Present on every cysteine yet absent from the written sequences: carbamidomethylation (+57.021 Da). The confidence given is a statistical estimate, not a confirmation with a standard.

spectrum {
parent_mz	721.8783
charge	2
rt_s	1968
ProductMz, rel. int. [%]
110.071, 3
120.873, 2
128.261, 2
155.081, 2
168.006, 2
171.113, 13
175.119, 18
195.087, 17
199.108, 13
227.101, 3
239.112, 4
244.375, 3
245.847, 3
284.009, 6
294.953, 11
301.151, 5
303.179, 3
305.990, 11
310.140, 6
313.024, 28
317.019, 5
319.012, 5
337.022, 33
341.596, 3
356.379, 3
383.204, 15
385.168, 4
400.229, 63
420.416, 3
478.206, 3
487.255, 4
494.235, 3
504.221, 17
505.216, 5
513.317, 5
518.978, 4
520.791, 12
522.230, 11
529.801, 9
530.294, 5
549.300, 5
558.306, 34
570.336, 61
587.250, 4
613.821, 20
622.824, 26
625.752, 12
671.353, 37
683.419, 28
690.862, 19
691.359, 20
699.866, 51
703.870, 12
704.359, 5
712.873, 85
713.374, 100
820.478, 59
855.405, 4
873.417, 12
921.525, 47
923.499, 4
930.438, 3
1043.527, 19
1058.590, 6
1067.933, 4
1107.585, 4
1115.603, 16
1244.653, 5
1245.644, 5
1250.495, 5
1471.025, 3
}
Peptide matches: {"TPEGHTHLGLPGAR": 0.99}
Modified residues: none
Matched intensity: 73%
Backbone bonds with an ion: 12 of 13
Protein: Protein STPG3 (STPG3, Q8N7X2)
Taxon: Homo sapiens
Order taken from the database: G12-A13
Ions assigned: 713.37: prec-NH3^2+; 712.87: prec-H2O^2+; 400.23: y4; 570.34: y6; 820.48: y8; 921.53: y9; 671.35: y13^2+; 558.31: y11^2+; 683.42: y7; 622.82: y12^2+; 613.82: y12-H2O^2+; 1043.53: b10; 175.12: y1; 195.09: int. GH; 504.22: b5-H2O; 1115.60: y11; 383.20: y4-NH3; 199.11: b2; 171.11: a2; 873.42: b8; 520.79: y10-H2O^2+; 522.23: b5; 529.80: y10^2+; 1058.59: y10; 310.14: b3-H2O; 549.30: y11-H2O^2+; 513.32: y5; 1244.65: y12; 239.11: int. HT; 855.41: b8-H2O; 385.17: b4; 110.07: imm(H); 303.18: y3; 930.44: b9; 494.24: a5; 227.10: int. PE; 155.08: int. PG

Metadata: Origin (species): Homo sapiens. The protease used was trypsin. Tandem mass spectra were obtained by HCD.